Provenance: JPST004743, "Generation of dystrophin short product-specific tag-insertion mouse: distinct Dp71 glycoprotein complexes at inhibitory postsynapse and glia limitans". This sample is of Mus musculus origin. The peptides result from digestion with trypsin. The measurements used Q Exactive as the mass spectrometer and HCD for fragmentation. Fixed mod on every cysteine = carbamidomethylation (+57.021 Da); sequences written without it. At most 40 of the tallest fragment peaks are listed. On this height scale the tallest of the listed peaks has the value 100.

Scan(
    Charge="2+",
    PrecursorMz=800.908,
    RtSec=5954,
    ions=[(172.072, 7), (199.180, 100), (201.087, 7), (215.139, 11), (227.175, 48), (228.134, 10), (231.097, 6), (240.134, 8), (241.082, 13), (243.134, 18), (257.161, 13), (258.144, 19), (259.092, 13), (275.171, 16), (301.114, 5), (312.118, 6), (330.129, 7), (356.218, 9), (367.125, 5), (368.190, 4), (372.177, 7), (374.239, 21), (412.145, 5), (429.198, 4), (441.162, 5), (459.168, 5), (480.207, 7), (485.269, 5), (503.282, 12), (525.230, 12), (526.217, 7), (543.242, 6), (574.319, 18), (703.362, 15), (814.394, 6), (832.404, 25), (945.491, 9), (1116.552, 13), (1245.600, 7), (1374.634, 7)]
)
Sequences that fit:
1. LLEEGNIEEAEVQK (almost certain)
PTMs: none
Monoisotopic mass: 1599.7992 Da
Share of listed intensity explained: 89%
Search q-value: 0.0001
Organism: Mus musculus
Precursor neutral mass: 1599.801 Da
Annotation:
- 275.171: y_2
- 374.239: y_3
- 503.282: y_4
- 574.319: y_5
- 703.362: y_6
- 832.404: y_7
- 945.491: y_8
- 1116.552: y_10
- 1245.600: y_11
- 1374.634: y_12
- 227.175: b_2
- 356.218: b_3
- 257.161: y_2-H2O
- 258.144: y_2-NH3
- 485.269: y_4-H2O
- 814.394: y_7-H2O
- 199.180: a_2
- 172.072: internal GN
- 201.087: internal EA
- 215.139: internal LE-CO
- 228.134: internal NI
- 231.097: internal EE-CO
- 241.082: internal EE-H2O
- 243.134: internal LE
- 259.092: internal EE
- 301.114: internal EGN
- 312.118: internal EEA-H2O
- 330.129: internal EEA
- 372.177: internal LEE
- 429.198: internal LEEG
- 459.168: internal EEAE